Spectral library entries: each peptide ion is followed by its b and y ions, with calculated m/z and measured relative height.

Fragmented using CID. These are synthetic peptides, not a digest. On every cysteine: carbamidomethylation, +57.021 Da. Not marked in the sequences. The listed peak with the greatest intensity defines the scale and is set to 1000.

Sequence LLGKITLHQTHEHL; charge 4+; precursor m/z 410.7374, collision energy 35
132.1019 7 = y1, 179.0923 4 = y4+++, 206.6496 1 = b4++, 227.1754 41 = b2, 255.4610 2 = y6+++, 263.1916 4 = b5++
268.1348 4 = y4++, 269.1608 3 = y2, 284.1969 9 = b3, 292.8604 1 = b8+++, 301.1473 8 = y7+++, 318.6586 3 = y5++
335.5466 10 = b9+++, 338.8420 9 = y8+++, 369.2291 5 = b10+++, 370.2574 3 = b7++, 372.5246 26 = y9+++, 382.6879 31 = y6++
398.2034 17 = y3, 414.9154 1 = b11+++, 438.7869 5 = b8++, 451.2174 27 = y7++, 452.9176 11 = y11+++, 471.9247 1000 = y12+++
502.8162 8 = b9++, 503.6159 102 = b13+++, 507.7594 12 = y8++, 509.6194 609 = y13+++, 525.3759 18 = b5, 535.2623 16 = y4
553.3400 1 = b10++, 558.2833 42 = y9++, 614.8253 84 = y10++, 626.4236 4 = b6, 636.3100 5 = y5, 678.8727 1 = y11++
686.3908 5 = b12++, 707.3835 12 = y12++, 739.5076 1 = b7, 764.3686 2 = y6, 1004.6251 1 = b9, 1242.7317 1 = b11

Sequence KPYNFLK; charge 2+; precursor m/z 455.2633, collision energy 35
147.1128 59 = y1, 226.1550 27 = b2, 252.1343 1 = b4++, 260.1969 15 = y2, 261.1577 6 = y4++, 325.6685 1 = b5++
342.6894 9 = y5++, 382.2105 4 = b6++, 389.2183 9 = b3, 391.2158 158 = y6++, 407.2653 16 = y3, 503.2613 10 = b4
521.3082 28 = y4, 650.3297 61 = b5, 684.3715 134 = y5, 763.4138 265 = b6, 781.4243 1000 = y6

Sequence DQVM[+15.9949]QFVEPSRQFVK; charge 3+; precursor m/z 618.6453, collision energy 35
197.1284 1 = y3++, 244.0928 129 = b2, 246.1812 9 = y2, 261.1577 5 = y4++, 339.2083 1 = y5++, 343.1612 40 = b3
393.2496 1 = y3, 431.2507 87 = y7++, 490.1966 27 = b4, 495.7720 140 = y8++, 521.3082 9 = y4, 545.3062 84 = y9++
618.8404 1 = y10++, 667.3139 3 = b11++, 677.4093 1 = y5, 682.8697 207 = y11++, 731.3432 9 = b12++, 756.3874 729 = y12++
764.4413 18 = y6, 765.3236 13 = b6, 804.8774 4 = b13++, 805.9216 1000 = y13++, 854.4116 9 = b14++, 861.4941 39 = y7
864.3920 19 = b7, 869.9509 1 = y14++, 990.5367 10 = y8, 993.4346 17 = b8, 1089.6051 9 = y9, 1090.4874 11 = b9
1236.6736 1 = y10